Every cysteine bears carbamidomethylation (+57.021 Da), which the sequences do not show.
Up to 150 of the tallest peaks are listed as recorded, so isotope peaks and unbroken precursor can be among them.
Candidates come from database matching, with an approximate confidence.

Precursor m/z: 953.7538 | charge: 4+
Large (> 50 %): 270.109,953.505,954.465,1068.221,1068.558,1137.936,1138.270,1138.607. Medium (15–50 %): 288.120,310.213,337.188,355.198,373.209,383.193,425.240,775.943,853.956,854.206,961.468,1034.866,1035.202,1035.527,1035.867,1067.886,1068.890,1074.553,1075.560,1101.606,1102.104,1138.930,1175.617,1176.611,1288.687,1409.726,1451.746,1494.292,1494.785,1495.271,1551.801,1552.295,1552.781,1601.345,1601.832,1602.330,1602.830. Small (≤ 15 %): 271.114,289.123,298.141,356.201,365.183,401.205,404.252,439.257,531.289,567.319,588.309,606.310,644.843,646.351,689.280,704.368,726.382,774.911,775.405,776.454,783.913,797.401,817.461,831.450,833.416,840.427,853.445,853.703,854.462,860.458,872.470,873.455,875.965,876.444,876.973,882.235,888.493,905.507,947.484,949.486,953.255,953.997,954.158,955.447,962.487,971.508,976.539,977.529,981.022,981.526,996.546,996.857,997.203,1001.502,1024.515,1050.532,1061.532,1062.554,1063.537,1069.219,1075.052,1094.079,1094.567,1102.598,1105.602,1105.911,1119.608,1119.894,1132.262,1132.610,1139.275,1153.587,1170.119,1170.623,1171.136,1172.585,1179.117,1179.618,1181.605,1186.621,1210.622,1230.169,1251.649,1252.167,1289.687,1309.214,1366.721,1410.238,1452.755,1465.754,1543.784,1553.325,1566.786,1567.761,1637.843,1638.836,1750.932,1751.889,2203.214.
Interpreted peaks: 404.252: y4+, 567.319: y5+ +Y, 704.368: y6+ +H, 833.416: y7+ +E, 961.468: y8+ +Q, 1074.553: y9+ +L, 1175.617: y10+ +T, 588.309: y10++, 1288.687: y11+ +L, 644.843: y11++, 1451.746: y12+ +Y, 726.382: y12++, 1566.786: y13+ +D, 1637.843: y14+ +A, 1750.932: y15+ +L, 875.965: y15++, 996.546: y17++ +QI, 1101.606: y19++ +PI, 1170.119: y20++ +H, 1251.649: y21++ +Y, 872.470: y22+++ +L, 1465.754: y25++ +LSD, 977.529: y25+++, 1494.292: y26++ +G, 1551.801: y27++ +N[Deamidated], 1034.866: y27+++, 1601.345: y28++ +V, 1067.886: y28+++, 1105.602: y29+++ +I, 1137.936: y30+++ +P, 288.120: b3+ +EAS, 401.205: b4+ +I, 270.109: b3-H2O+, 383.193: b4-H2O+, 797.401: b15-NH3++, 1172.585: b22-NH3++, 373.209: a4+, 949.486: prec-NH3++++, 310.213: int(PIV), 425.240: int(PIVN[Deamidated]), 271.114: b3-H2O+ isotope, 289.123: b3+ isotope, 1035.202: y27+++ isotope, 1035.527: y27+++ 2nd isotope, 1035.867: y27+++ 3rd isotope, 1068.221: y28+++ isotope, 1068.558: y28+++ 2nd isotope, 1068.890: y28+++ 3rd isotope, 1075.560: y9+ isotope, 1102.104: y19++ isotope, 1102.598: y19++ 2nd isotope, 1138.270: y30+++ isotope, 1138.607: y30+++ 2nd isotope, 1170.623: y20++ isotope, 1176.611: y10+ isotope, 1289.687: y11+ isotope, 1452.755: y12+ isotope, 1494.785: y26++ isotope, 1552.295: y27++ isotope
Candidate sequences:
1) EASIPIVN[Deamidated]GLSDLYHPIQILADYLTLQEHYGSLK [likely]

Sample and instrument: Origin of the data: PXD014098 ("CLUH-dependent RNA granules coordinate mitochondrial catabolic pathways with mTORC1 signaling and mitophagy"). This one is from Mus musculus. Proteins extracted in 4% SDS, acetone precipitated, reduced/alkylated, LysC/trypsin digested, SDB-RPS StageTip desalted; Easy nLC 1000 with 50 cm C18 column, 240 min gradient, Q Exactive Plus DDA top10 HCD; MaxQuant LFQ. Conditions of this sample: material: primary hepatocytes; genotype: liver-specific Cluh knockout. Cleavage enzyme: trypsin. MS2 fragmentation method: HCD.